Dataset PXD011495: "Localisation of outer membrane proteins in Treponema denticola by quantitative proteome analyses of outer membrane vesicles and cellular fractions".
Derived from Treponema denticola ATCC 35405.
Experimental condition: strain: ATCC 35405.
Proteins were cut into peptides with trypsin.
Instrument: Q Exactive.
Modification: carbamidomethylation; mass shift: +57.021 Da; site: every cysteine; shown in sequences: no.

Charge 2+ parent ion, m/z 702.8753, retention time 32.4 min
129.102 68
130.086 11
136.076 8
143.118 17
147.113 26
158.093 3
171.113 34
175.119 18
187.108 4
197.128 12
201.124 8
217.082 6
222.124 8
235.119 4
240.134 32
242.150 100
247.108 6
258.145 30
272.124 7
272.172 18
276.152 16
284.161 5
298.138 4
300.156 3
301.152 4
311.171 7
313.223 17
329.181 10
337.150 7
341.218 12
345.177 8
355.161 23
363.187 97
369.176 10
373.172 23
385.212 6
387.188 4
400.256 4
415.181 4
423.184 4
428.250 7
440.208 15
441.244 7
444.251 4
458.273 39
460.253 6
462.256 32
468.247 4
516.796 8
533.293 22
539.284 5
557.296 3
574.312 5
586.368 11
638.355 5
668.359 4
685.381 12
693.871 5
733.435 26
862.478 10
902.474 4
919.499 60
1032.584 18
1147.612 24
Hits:
1. EKDIGEFKPVSR (firm, 99%)
Mods: none; Formula: C62H101N17O20; Calculated monoisotopic mass: 1403.7409 Da; Precursor mass error: -3.4 ppm; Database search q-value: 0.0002; Protein match: Protease complex-associated polypeptide (prcA, F7ITJ4); Organism: Treponema denticola; Measured neutral mass: 1403.736 Da; Stretches of unproven order: P9-S11
Ion assignments:
919.499	y8
458.273	y4
240.134	b2-18
258.145	b2
733.435	y6
1147.612	y10
355.161	b3-18
373.172	b3
1032.584	y9
175.119	y1
586.368	y5
862.478	y7
345.177	a3
516.796	y9^2
441.244	y4-17
460.253	y8^2
693.871	parent-18^2
284.161	internal PVS
638.355	y11^2
574.312	y10^2
902.474	y8-17
415.181	internal DIGE
468.247	b4-18
300.156	internal IGE
158.093	y1-17